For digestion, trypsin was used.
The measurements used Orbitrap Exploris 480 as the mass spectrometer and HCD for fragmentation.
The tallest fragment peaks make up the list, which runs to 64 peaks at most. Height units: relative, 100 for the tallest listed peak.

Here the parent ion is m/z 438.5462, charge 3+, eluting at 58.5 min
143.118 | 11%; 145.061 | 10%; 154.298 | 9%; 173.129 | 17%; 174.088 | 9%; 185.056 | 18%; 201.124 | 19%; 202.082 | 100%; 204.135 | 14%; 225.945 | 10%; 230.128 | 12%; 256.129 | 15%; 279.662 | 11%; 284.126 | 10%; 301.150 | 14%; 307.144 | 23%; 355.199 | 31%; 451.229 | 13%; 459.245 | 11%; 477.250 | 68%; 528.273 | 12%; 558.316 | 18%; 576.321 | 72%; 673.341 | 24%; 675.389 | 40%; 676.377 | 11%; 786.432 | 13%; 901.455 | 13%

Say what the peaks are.
145.061	b2
230.128	y3++
279.662	y4++
451.229	y7++
459.245	y3
528.273	y9++
558.316	y4
673.341	y5
786.432	y6
901.455	y7

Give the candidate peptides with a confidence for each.
- SGNGPDLDVHFR, probability 99%

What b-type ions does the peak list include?
b2.

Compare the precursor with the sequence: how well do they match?
The expected m/z is 438.5459, making the error +0.6 ppm.